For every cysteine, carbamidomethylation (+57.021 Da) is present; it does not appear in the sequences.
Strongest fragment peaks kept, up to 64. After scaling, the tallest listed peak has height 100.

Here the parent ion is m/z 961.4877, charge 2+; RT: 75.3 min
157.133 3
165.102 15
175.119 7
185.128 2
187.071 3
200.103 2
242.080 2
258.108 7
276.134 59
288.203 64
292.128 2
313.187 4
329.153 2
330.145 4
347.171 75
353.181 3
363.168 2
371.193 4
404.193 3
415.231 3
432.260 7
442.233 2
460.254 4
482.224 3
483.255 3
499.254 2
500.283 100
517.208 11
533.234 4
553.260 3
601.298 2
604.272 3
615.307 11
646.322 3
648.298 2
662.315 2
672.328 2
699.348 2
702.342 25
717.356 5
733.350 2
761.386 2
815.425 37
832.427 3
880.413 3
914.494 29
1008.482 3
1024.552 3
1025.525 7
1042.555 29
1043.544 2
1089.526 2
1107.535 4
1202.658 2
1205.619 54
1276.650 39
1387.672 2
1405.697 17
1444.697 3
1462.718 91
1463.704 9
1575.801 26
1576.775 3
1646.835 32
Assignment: FQAIGEAYQVLSDPDLR
Certainty: very strong, 99%
Monoisotopic mass: 1920.9581 Da
Protein match: J domain-containing protein (SMACR_07415, A0A8S8ZLT3)
Peaks accounted for: 500.283 is y4, 1462.718 is y13, 347.171 is b3, 288.203 is y2, 276.134 is b2, 1205.619 is y10, 1276.650 is y11, 815.425 is y7, 1646.835 is y15, 914.494 is y8, 1042.555 is y9, 1575.801 is y14, 702.342 is y6, 1405.697 is y12, 615.307 is y5, 258.108 is internal GEA, 175.119 is y1, 432.260 is a4, 1025.525 is y9-NH3, 717.356 is b7, 371.193 is internal AIGE, 460.254 is b4, 330.145 is b3-NH3, 313.187 is internal QAI, 880.413 is b8, 1444.697 is y13-H2O, 1008.482 is b9, 646.322 is b6, 187.071 is internal GE, 483.255 is y4-NH3, 157.133 is internal AI-CO, 699.348 is b7-H2O, 1387.672 is y12-H2O, 292.128 is internal YQ, 200.103 is internal QA, 185.128 is internal AI, 363.168 is internal AYQ, 1089.526 is b10-H2O

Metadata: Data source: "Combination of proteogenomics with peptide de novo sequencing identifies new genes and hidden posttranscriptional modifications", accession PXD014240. Sample: Sordaria macrospora. The sample: strain: R19027 (wild type); genotype: wild type; genome: PRJNA391581; material: mycelium; time: 7 days; medium: BMM liquid medium; method: trypsin digestion, pH 8. The enzyme used for digestion was trypsin.